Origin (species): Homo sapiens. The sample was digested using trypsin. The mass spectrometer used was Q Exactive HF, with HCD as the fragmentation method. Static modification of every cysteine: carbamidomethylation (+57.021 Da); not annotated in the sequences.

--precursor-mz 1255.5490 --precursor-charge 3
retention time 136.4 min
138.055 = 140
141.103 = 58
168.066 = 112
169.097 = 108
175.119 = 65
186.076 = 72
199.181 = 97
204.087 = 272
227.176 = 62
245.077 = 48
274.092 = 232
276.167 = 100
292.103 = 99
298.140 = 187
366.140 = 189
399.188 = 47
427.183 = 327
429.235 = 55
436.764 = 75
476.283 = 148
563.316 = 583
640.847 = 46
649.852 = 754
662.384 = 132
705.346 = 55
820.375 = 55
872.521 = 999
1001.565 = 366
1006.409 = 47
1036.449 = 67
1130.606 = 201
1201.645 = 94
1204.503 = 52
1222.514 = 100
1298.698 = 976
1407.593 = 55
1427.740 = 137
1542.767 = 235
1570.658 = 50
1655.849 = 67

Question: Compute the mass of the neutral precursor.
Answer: M = (m/z − 1.00728) × 3 = 3763.625 Da.

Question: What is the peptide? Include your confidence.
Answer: LISDFEDTDGEGGAYT[Phospho]DNELDEPAEEPLVSSITR (95%)

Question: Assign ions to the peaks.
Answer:
y1 175.119
y2 276.167
y4 476.283
y5 563.316
y6 662.384
y8 872.521
y8 2+ 436.764
y9 1001.565
y10 1130.606
y11 1201.645
y12 1298.698
y12 2+ 649.852
y13 1427.740
y14 1542.767
y15 1655.849
b2 227.176
b4 429.235
b6 705.346
b7 820.375
b9 1036.449
b11 1222.514
b14 1407.593
b15 1570.658
y12-H2O 2+ 640.847
b11-H2O 1204.503
a2 199.181
internal PA-CO 141.103
internal PA 169.097
internal ED 245.077
internal EPA 298.140
internal EPAE 427.183